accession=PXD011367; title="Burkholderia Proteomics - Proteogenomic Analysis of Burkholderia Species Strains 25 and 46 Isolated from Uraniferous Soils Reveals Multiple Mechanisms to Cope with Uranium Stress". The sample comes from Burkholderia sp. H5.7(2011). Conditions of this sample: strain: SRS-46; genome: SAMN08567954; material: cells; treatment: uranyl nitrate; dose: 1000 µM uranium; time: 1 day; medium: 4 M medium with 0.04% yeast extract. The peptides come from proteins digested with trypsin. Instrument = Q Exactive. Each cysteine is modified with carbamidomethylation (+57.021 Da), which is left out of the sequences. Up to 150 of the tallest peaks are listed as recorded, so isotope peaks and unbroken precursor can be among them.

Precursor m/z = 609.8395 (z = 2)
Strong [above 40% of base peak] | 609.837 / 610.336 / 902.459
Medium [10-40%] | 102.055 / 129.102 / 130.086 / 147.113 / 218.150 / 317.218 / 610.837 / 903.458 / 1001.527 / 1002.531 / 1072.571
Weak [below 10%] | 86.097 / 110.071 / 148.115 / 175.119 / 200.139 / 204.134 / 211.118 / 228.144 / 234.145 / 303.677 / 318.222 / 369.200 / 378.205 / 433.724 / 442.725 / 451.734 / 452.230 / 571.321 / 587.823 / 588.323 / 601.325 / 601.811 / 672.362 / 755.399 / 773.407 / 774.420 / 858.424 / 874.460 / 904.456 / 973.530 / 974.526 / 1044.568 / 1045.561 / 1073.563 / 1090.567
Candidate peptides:
  ARETLTTEVAK 99%
Modified residues: none
Error: +2.4 ppm
Intensity explained: 92%
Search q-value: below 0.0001
Measured neutral mass: 1217.664 Da
Peaks accounted for:
mz,ion
147.113,y1
218.150,y2
317.218,y3
228.144,b2
571.321,b5
672.362,b6
773.407,b7
902.459,b8
451.734,b8++
1001.527,b9
1072.571,b10
129.102,y1-H2O
130.086,y1-NH3
200.139,y2-H2O
973.530,y9-H2O
211.118,b2-NH3
755.399,b7-H2O
378.205,b7-H2O++
442.725,b8-H2O++
874.460,a8
1044.568,a10
601.325,precursor-NH3++
609.837,precursor++
86.097,imm. L/I
102.055,imm. E
148.115,y1 iso1
318.222,y3 iso1
610.336,precursor++ iso1
610.837,precursor++ iso2
903.458,b8 iso1
904.456,b8 iso2
974.526,y9-H2O iso1
1002.531,b9 iso1